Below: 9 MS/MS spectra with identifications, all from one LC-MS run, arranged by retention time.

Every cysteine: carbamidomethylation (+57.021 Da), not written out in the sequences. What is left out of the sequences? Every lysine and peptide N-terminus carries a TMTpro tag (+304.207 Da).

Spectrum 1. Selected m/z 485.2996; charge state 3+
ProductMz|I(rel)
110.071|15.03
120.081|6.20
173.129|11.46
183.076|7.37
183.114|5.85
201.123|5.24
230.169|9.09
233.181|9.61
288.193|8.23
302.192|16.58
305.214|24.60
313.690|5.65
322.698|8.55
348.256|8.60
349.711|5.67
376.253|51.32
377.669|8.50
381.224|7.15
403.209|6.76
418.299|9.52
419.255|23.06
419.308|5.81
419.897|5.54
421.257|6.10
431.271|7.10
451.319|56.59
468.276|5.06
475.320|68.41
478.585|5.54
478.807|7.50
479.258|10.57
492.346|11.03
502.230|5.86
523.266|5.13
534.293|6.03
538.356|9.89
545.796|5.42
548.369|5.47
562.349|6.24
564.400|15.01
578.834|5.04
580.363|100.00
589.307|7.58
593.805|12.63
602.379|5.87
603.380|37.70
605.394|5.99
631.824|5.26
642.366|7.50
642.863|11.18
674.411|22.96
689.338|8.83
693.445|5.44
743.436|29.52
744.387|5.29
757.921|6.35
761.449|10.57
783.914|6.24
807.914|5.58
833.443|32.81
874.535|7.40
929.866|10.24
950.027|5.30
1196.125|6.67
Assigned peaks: 451.319 y1 +K, 580.363 y2 +E, 693.445 y3 +I, 376.253 b1 +A, 475.320 b2 +V, 603.380 b3 +Q, 674.411 b4 +A, 761.449 b5 +S, 874.535 b6 +I, 562.349 y2-H2O, 743.436 b5-H2O, 348.256 a1, 173.129 internal-SI-CO, 183.114 internal-SI-H2O, 201.123 internal-SI, 305.214 cleaved tag
Proposed peptide: AVQASIEK (prob. 99%)
Intensity explained: 52%
Source protein: Probable thioesterase PNKD (PNKD, Q8N490)
Order not fixed by the main ion series: none

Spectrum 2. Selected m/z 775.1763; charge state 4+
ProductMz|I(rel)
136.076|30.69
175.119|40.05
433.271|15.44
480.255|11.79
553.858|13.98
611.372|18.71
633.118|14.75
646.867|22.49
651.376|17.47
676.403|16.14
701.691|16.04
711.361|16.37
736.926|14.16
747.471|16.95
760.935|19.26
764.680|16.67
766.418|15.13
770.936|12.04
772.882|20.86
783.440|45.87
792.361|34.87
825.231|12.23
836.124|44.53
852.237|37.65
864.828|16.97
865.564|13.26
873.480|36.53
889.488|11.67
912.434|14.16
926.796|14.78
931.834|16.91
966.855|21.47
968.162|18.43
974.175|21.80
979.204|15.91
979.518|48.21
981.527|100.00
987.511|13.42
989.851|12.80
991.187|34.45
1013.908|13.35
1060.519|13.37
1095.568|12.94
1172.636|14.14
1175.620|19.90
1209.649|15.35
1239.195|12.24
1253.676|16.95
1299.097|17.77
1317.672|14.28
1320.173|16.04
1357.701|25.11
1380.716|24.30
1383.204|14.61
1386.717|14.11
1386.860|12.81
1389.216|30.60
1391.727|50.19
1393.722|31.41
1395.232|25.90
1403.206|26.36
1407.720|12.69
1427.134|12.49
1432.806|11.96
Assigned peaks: 175.119 y1 +R, 480.255 y4 +AAY, 1060.519 y18^2+, 433.271 b1 +Q, 865.564 b2 +K, 553.858 b4^2+ +LQ, 611.372 b5^2+ +D, 783.440 b8^2+ +ETN, 873.480 b17^3+, 136.076 Y immonium
Proposed peptide: QKLQDETNLRLEAENNLAAYR (prob. 90%)
Intensity explained: 17%
Source protein: Glial fibrillary acidic protein (GFAP, P14136)
Order not fixed by the main ion series: E6-N8, L9-L17, A18-Y20

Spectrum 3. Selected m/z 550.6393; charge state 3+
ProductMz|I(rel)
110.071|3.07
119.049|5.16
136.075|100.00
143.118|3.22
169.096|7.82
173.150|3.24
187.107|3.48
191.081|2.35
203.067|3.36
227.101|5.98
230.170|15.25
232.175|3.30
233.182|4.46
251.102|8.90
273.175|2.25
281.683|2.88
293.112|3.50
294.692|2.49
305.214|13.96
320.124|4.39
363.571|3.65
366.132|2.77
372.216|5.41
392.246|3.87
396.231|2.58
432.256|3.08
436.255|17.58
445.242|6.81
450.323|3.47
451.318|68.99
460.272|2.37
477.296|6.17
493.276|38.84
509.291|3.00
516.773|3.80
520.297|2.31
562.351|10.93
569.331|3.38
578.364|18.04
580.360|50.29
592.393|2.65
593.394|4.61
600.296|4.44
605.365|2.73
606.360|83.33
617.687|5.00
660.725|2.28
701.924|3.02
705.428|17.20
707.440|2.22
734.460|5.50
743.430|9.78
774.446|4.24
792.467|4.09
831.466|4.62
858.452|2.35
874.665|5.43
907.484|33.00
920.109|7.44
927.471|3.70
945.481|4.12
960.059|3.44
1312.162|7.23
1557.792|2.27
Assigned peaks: 451.318 y1 +K, 580.360 y2 +E, 743.430 y3 +Y, 372.216 y3^2+, 858.452 y4 +D, 945.481 y5 +S, 436.255 b1 +M, 493.276 b2 +G, 606.360 b3 +I, 705.428 b4 +V, 792.467 b5 +S, 907.484 b6 +D, 562.351 y2-H2O, 281.683 y2-H2O^2+, 927.471 y5-H2O, 774.446 b5-H2O, 578.364 a3, 169.096 internal-VS-H2O, 187.107 internal-VS, 203.067 internal-SD, 293.112 internal-YE, 366.132 internal-SDY, 136.075 Y immonium, 305.214 cleaved tag
Proposed peptide: MGIVSDYEK (prob. 99%)
Intensity explained: 75%
Source protein: Ubiquitin-like modifier-activating enzyme 5 (UBA5, Q9GZZ9)
Order not fixed by the main ion series: none

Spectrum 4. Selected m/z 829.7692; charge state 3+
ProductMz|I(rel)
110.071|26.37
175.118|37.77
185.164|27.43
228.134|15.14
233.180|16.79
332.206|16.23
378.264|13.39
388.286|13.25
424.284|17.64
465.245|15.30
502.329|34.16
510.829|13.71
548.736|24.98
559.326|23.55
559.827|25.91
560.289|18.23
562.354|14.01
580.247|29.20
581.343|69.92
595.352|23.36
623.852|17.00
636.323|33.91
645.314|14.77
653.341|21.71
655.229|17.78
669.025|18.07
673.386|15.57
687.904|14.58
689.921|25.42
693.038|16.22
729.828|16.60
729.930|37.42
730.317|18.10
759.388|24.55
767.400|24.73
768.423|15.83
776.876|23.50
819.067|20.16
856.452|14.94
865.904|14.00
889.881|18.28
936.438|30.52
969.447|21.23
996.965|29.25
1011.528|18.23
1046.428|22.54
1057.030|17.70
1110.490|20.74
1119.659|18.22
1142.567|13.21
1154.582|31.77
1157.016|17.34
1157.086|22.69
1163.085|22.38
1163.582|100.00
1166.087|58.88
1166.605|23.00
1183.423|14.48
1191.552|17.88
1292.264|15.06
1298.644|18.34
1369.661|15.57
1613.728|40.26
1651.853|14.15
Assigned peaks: 175.118 y1 +R, 653.341 y5, 1369.661 y12, 1613.728 y14 +ED, 559.827 b4^2+, 595.352 b5^2+ +A, 623.852 b6^2+ +G, 673.386 b7^2+ +V, 729.930 b8^2+ +I, 1057.030 b13^2+, 1157.086 b15^2+ +SL, 636.323 y5-NH3, 228.134 internal-AGV, 110.071 H immonium
Proposed peptide: HKEDAGVICSEFMSLR (prob. 99%)
Intensity explained: 23%
Source protein: Scavenger receptor cysteine-rich type 1 protein M130 (CD163, Q86VB7)
Order not fixed by the main ion series: H1-K2, E3-D4, C9-E11, F12-M13, S14-L15

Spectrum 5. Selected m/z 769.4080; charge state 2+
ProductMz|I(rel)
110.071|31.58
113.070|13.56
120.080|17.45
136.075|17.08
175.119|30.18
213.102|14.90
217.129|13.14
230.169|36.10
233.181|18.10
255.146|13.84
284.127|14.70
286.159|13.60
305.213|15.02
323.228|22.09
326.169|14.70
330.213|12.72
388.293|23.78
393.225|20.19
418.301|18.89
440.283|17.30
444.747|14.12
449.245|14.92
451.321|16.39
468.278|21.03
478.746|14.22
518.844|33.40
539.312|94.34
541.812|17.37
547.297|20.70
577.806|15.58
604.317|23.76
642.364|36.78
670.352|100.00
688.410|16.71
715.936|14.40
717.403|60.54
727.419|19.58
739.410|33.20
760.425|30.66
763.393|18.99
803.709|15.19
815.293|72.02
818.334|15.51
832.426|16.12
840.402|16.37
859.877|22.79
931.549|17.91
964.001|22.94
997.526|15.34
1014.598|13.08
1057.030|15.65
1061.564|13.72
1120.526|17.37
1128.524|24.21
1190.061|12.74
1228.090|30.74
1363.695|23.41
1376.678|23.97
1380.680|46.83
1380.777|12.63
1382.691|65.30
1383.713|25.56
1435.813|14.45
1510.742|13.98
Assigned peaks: 175.119 y1 +R, 393.225 y3 +AF, 547.297 y5 +PG, 604.317 y6 +G, 717.403 y7 +L, 832.426 y8 +D, 1120.526 y10 +CQ, 418.301 b1 +L, 1363.695 b10, 120.080 F immonium, 305.213 cleaved tag
Proposed peptide: LCQDLGPGAFR (prob. 99%)
Intensity explained: 17%
Source protein: Alpha-2-antiplasmin (SERPINF2, P08697)
Order not fixed by the main ion series: C2-Q3, P7-G8, A9-F10

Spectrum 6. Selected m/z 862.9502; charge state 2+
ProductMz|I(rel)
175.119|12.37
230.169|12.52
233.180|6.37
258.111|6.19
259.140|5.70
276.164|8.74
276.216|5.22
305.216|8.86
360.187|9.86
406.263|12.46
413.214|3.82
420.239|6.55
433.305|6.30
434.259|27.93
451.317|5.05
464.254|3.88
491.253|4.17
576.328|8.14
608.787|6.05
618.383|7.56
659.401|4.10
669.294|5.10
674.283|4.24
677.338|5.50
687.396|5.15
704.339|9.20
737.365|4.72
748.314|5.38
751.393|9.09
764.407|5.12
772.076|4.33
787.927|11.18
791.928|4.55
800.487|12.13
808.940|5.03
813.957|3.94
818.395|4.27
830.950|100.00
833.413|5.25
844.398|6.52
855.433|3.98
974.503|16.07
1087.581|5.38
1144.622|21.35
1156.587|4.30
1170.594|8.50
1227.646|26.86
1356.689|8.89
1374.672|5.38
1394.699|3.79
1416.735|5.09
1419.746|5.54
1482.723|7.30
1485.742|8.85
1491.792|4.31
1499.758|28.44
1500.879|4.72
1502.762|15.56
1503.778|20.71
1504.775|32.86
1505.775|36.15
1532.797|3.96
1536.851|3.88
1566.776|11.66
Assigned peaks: 175.119 y1 +R, 276.164 y2 +T, 491.253 y5 +GGT, 677.338 y6 +W, 974.503 y9 +IPS, 1087.581 y10 +I, 1144.622 y11 +G, 434.259 b1 +E, 751.393 b4 +M[Oxidation]GI, 259.140 y2-NH3, 360.187 y3-NH3, 844.398 y8-NH3, 1227.646 y12-CH4SO, 687.396 b4-CH4SO, 800.487 b5-CH4SO, 1532.797 b12-H2O, 406.263 a1, 830.950 p-CH4SO^2+
Proposed peptide: EM[Oxidation]GIIPSWGGTTR (prob. 99%)
Intensity explained: 43%
Source protein: Ethylmalonyl-CoA decarboxylase (ECHDC1, Q9NTX5)
Order not fixed by the main ion series: I5-S7, G9-T11

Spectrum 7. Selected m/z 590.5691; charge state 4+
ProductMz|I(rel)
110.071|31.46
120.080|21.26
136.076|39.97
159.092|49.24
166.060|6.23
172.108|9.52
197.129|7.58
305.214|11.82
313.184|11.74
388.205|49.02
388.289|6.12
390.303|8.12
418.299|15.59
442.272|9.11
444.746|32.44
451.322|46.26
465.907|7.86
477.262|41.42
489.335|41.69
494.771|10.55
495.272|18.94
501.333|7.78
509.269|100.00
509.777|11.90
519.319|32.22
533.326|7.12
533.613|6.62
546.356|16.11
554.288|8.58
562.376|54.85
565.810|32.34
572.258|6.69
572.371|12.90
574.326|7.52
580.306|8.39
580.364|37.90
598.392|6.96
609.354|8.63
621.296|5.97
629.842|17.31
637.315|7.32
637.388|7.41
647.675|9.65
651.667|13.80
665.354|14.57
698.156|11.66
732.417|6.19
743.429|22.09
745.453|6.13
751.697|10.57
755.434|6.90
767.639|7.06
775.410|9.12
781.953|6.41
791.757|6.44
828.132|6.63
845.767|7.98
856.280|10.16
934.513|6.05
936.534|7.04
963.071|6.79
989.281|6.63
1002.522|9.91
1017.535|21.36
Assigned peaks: 451.322 y1 +K, 580.364 y2 +E, 743.429 y3 +Y, 442.272 b1 +H, 775.410 b4 +FGE, 388.205 b4^2+, 444.746 b5^2+ +L, 1017.535 b6 +E, 509.269 b6^2+, 565.810 b7^2+ +I, 629.842 b8^2+ +Q, 665.354 b9^2+ +A, 110.071 H immonium, 120.080 F immonium, 136.076 Y immonium, 159.092 W immonium, 305.214 cleaved tag
Proposed peptide: HFGELEIQATWYEK (prob. 99%)
Intensity explained: 50%
Source protein: Serine/threonine-protein kinase mTOR (MTOR, P42345)
Order not fixed by the main ion series: F2-E4, T10-W11

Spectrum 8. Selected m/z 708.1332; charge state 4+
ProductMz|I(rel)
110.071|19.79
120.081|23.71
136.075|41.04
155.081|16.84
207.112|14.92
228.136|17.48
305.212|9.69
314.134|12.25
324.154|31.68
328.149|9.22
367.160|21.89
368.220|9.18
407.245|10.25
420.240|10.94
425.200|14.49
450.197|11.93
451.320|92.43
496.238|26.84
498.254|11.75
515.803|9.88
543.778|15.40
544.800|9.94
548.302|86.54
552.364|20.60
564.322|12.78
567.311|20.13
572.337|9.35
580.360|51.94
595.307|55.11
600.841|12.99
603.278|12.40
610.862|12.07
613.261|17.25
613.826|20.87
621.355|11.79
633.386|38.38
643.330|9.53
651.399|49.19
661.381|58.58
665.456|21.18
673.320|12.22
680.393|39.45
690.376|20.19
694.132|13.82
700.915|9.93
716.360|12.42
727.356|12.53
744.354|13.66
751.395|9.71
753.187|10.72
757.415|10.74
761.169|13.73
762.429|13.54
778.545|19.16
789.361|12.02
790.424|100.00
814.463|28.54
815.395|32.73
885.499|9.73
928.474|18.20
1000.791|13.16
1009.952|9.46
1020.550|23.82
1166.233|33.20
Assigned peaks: 451.320 y1 +K, 580.360 y2 +E, 651.399 y3 +A, 814.463 y4 +Y, 885.499 y5 +A, 1020.550 y16^2+, 420.240 b1 +D, 548.302 b3 +AG, 661.381 b4 +I, 790.424 b5 +E, 633.386 y3-H2O, 762.429 a5, 155.081 internal-PG, 228.136 internal-LN, 314.134 internal-PDT, 367.160 internal-PGPD, 136.075 Y immonium, 305.212 cleaved tag
Proposed peptide: DAGIEPGPDTYLALLNAYAEK (prob. 90%)
Intensity explained: 47%
Source protein: Leucine-rich PPR motif-containing protein, mitochondrial (LRPPRC, P42704)
Order not fixed by the main ion series: A2-G3, P6-N16

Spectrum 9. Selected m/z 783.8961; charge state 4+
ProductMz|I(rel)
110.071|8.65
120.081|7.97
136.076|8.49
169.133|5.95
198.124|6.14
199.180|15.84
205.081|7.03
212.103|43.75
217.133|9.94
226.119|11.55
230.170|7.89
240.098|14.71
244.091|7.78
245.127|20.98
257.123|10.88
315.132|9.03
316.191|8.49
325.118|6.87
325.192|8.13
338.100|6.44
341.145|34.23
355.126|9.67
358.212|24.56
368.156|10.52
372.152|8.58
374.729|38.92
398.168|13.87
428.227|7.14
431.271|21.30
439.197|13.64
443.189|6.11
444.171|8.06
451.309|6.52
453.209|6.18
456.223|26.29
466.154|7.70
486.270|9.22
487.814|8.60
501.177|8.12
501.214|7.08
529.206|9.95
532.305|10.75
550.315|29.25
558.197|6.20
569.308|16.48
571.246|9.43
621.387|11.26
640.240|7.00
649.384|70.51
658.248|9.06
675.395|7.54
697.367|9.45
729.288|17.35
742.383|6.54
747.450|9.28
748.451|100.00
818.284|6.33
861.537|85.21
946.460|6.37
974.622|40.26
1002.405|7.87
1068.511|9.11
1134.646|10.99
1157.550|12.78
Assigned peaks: 205.081 y2 +DA, 946.460 y8, 1157.550 y10 +PN, 550.315 b3 +GTS, 649.384 b4 +V, 748.451 b5 +V, 861.537 b6 +L, 974.622 b7 +I, 1134.646 b8 +C, 315.132 y3-H2O, 443.189 y4-H2O, 444.171 y4-NH3, 571.246 y5-H2O, 532.305 b3-H2O, 621.387 a4, 198.124 internal-PQ-CO, 212.103 internal-PN, 217.133 internal-PF-CO, 226.119 internal-PQ, 244.091 internal-QD, 245.127 internal-PF, 257.123 internal-QQ, 341.145 internal-PQD, 358.212 internal-PFI, 372.152 internal-QQD, 398.168 internal-PQDG, 456.223 internal-PNPF, 486.270 internal-VLIC, 501.177 internal-CPQD, 529.206 internal-PQDGM, 569.308 internal-PNPFI, 658.248 internal-PQDGME, 697.367 internal-PNPFIQ, 742.383 internal-PFIQQQ, 120.081 F immonium
Proposed peptide: GTSVVLICPQDGMEAIPNPFIQQQDA (prob. 90%)
Intensity explained: 70%
Source protein: U6 snRNA-associated Sm-like protein LSm7 (LSM7, Q9UK45)
Order not fixed by the main ion series: G1-S3, P9-I16, P17-N18, P19-Q24, D25-A26

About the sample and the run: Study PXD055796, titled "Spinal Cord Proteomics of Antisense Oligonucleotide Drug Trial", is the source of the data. Origin (species): Homo sapiens. Recorded for this sample: run type: fraction series; material: spinal cord tissue; extract: high-pH reversed-phase peptide fraction; fraction: 87. Proteolysis was carried out with trypsin. Acquisition: HCD on Orbitrap Astral.